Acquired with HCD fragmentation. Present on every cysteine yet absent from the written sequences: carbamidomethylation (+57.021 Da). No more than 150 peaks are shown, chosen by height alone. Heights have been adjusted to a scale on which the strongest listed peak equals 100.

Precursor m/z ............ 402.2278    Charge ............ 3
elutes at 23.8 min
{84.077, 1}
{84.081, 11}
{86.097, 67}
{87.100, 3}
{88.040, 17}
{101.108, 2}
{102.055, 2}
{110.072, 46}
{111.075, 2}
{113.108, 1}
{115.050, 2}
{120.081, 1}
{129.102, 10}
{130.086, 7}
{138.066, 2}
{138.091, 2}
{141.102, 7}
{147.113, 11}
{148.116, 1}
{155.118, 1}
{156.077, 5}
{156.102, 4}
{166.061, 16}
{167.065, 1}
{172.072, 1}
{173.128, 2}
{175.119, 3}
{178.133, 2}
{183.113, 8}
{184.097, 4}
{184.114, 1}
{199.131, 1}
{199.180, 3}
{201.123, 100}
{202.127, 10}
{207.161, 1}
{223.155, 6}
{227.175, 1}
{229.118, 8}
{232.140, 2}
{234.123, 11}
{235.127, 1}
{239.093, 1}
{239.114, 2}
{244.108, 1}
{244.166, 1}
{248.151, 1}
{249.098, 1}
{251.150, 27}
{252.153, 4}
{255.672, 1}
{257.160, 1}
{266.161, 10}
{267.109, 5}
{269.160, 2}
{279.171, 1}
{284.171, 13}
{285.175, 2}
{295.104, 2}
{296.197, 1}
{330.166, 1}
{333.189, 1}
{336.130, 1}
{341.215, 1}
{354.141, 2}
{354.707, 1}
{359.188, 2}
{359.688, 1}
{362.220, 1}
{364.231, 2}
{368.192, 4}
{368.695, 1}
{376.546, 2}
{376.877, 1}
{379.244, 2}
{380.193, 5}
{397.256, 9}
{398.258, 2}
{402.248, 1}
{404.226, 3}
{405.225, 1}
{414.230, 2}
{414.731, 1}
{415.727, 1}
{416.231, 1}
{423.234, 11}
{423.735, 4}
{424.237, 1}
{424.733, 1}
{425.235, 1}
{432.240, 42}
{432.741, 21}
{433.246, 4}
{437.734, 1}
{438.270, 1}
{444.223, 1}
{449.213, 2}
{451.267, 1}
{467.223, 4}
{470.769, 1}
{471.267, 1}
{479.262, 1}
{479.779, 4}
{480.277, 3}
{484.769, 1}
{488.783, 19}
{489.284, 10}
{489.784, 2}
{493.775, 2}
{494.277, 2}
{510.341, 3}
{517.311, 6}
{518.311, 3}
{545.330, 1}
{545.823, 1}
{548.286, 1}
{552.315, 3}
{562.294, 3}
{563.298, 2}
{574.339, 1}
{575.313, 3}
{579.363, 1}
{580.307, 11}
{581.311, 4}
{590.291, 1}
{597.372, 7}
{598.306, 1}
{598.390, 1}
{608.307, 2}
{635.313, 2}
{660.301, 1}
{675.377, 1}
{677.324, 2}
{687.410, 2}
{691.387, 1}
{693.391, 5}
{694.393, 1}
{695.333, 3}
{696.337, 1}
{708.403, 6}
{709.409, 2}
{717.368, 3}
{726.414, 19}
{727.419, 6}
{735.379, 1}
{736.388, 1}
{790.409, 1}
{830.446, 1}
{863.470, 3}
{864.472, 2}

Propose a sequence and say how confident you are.
  DLIHESILHK [very strong]

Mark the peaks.
201.12: a2
86.10: immonium L/I
110.07: immonium H
432.24: y7 2+
251.15: int. IH
432.74: y7 2+ isotope
488.78: y8 2+
726.41: y6
88.04: a1
284.17: y2
580.31: a5
423.23: y7-H2O 2+
84.08: immonium K-NH3
147.11: y1
489.28: y8 2+ isotope
202.13: a2 isotope
266.16: y2-H2O
129.10: y1-H2O
397.26: y3
229.12: b2
597.37: y5
130.09: y1-NH3
223.16: int. IH-CO
727.42: y6 isotope
708.40: y6-H2O
267.11: int. HE
380.19: int. IHE
423.74: y7-H2O 2+ isotope
252.15: int. IH isotope
479.78: y8-H2O 2+
467.22: int. IHES
433.25: y7 2+ 2nd isotope
581.31: a5 isotope
695.33: b6
480.28: y8-H2O 2+ isotope
87.10: immonium L/I isotope
199.18: int. LI-CO
510.34: y4
863.47: y7
709.41: y6-H2O isotope
608.31: b5
677.32: b6-H2O
111.08: immonium H isotope
398.26: y3 isotope
102.06: immonium E
354.14: int. HES
285.18: y2 isotope
101.11: immonium K
364.23: int. LIH
379.24: y3-H2O
239.11: int. HE-CO
489.78: y8 2+ 2nd isotope
864.47: y7 isotope
336.13: int. HES-H2O
199.13: y3 2+
479.26: b4
579.36: y5-H2O
545.33: y9 2+
354.71: y6-H2O 2+
590.29: b5-H2O
451.27: a4
249.10: int. HE-H2O
330.17: int. ESI
227.18: int. LI
696.34: b6 isotope
790.41: b7-H2O
424.24: y7-H2O 2+ 2nd isotope
255.67: y4 2+
148.12: y1 isotope

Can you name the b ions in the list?
b2, b4, b5 and b6.

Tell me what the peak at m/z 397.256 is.
The peak at m/z 397.256 is the ion y3, which here means the last 3 residues (LHK), charge 1+.

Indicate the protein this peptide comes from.
Eukaryotic translation initiation factor 4 gamma 2 (EIF4G2, P78344), residues 221 to 230.

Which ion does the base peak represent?
m/z 201.123: a2, the first 2 residues (DL), charge 1+, minus CO.